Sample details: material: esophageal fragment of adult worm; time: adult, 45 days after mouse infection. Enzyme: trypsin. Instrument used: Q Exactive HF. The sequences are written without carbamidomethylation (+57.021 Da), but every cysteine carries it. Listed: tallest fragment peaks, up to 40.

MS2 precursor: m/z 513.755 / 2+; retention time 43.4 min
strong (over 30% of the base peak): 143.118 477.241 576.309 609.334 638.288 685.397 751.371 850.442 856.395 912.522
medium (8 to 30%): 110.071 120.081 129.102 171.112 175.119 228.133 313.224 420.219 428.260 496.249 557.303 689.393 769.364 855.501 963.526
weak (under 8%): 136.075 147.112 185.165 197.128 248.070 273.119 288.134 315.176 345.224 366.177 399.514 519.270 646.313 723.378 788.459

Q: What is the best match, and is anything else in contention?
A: GISCLSSFR (0.99)

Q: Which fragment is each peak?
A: 856.395 = y7, 143.118 = a2, 609.334 = y5, 496.249 = y4, 175.119 = y1, 769.364 = y6, 171.112 = b2, 120.081 = immonium F

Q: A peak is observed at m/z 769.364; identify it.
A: m/z: 769.364 | Ion: y6 | Description: the last 6 residues (CLSSFR), charge 1+

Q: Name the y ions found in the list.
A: y1, y4, y5, y6 and y7.

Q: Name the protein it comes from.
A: DNA damage-binding protein 1 (A0A3Q0KTB3), residues 541 to 549.

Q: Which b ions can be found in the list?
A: b2.